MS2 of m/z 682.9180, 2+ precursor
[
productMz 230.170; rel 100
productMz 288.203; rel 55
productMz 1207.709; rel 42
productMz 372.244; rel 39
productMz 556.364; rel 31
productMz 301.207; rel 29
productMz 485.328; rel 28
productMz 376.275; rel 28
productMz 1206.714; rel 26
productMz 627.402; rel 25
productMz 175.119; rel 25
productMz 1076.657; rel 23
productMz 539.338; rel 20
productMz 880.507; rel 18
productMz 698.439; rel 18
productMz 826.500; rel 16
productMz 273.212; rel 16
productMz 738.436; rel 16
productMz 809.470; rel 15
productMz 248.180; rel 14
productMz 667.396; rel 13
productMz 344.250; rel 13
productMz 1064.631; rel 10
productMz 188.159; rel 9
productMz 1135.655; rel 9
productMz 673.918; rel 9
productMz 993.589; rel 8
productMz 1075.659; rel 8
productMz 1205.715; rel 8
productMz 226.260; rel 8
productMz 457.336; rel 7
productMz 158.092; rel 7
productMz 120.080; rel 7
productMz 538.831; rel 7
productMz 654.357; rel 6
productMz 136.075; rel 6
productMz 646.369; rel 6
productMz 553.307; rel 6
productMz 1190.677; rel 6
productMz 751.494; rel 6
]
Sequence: (+229.16)-AALAAAQYK(+229.16) 99%
Modifications: a TMT 6/10/11-plex tag on the N-terminus and a TMT 6/10/11-plex tag on K9
Molecular formula: C57[13C]8H107N13[15N]2O16
Precursor mass error: -1.1 ppm
Intensity explained: 63%
Organism: Homo sapiens
Interpreted peaks: 230.170 [cleaved tag]; 372.244 [b2+]; 556.364 [b4+]; 301.207 [b1+]; 485.328 [b3+]; 376.275 [y1+]; 627.402 [b5+]; 539.338 [y2+]; 880.507 [y6+]; 698.439 [b6+]; 826.500 [b7+]; 273.212 [a1+]; 738.436 [y4+]; 809.470 [y5+]; 667.396 [y3+]; 344.250 [a2+]; 1064.631 [y8+]; 673.918 [p-H2O++]; 993.589 [y7+]; 457.336 [a3+]; 136.075 [immonium Y]

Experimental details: Species: Homo sapiens. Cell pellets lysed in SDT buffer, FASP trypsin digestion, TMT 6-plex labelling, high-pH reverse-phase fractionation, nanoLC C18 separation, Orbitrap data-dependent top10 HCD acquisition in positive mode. Sample details: strain: SaOS-2; material: osteosarcoma cells; tmt mix: MST4 overexpression and empty vector control, three replicates each. Digestion of the proteins employed trypsin. Mass spectrometer: Orbitrap Fusion. Fragmentation method: HCD.